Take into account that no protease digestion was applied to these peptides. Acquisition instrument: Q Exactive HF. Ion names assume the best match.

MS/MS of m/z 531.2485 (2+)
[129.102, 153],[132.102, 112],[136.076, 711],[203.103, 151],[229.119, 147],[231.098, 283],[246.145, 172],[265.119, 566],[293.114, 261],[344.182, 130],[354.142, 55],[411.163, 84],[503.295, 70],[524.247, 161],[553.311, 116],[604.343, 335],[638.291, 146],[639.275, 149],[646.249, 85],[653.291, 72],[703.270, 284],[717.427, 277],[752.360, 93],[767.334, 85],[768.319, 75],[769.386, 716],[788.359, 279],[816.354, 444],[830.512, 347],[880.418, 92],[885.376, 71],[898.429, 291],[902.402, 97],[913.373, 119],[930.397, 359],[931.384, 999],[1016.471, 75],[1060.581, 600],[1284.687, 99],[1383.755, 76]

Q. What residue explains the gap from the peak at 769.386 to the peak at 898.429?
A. The match is glutamate (E): gap 129.043, residue mass 129.043.

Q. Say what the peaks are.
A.
- 769.386: y7
- 136.076: Y immonium
- 265.119: a2
- 816.354: b7
- 930.397: b8
- 898.429: y8
- 703.270: b6
- 788.359: a7
- 293.114: b2
- 246.145: y2
- 229.119: y2-17
- 913.373: b8-17
- 553.311: y5
- 132.102: y1
- 902.402: a8
- 752.360: y7-17
- 880.418: y8-18
- 646.249: b5
- 411.163: SEHG internal
- 354.142: SEH internal

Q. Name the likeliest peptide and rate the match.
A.
#1 YESEHGINI (99%)

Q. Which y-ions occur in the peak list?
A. y1, y2, y5, y7 and y8.

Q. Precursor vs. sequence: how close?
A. The theoretical m/z is 531.2485, which gives an error of -0.1 ppm.